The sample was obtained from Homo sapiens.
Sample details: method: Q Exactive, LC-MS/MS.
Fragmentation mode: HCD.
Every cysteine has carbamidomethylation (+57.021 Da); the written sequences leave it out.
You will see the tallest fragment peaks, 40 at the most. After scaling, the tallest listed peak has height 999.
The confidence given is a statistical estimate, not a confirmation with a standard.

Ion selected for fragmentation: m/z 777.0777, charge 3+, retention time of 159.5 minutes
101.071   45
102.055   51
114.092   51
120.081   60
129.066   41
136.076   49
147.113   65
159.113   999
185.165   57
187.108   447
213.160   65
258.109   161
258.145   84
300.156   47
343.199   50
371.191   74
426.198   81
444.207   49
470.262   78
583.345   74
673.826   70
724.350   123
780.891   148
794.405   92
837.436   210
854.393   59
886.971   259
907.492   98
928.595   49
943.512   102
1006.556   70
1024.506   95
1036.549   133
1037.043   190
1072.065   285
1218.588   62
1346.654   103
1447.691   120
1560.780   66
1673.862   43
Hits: {"SVAGEIVLITGAGHGIGRQTTYE": "99%"}
Elemental formula: C101H165N29O34; Precursor error: +1.7 ppm; Share of listed intensity explained: 87%; Protein: 17-beta-hydroxysteroid dehydrogenase 13 (HSD17B13, Q7Z5P4); Organism: Homo sapiens; Observed mass: 2328.211 Da; Residues the ladder does not order: S1-V2, G4-E5, G11-A12, G13-H14, G15-I16, G17-E23
Ion assignments:
* 101.071 = Imm-Q
* 102.055 = Imm-E
* 129.066 = int AG
* 136.076 = Imm-Y
* 159.113 = a2
* 185.165 = int IV-CO
* 187.108 = b2
* 213.160 = int IV
* 258.109 = int AGE
* 258.145 = b3
* 300.156 = int GEI
* 343.199 = int ITGA
* 371.191 = int AGEI
* 426.198 = b5-H2O
* 444.207 = b5
* 673.826 = y13^2+
* 724.350 = y14^2+
* 780.891 = y15^2+
* 837.436 = y16^2+
* 854.393 = y7
* 886.971 = y17^2+
* 943.512 = y18^2+
* 1024.506 = y9
* 1036.549 = y20^2+
* 1037.043 = y20^2+ M+1
* 1072.065 = y21^2+
* 1218.588 = y11
* 1346.654 = y13
* 1447.691 = y14
* 1560.780 = y15
* 1673.862 = y16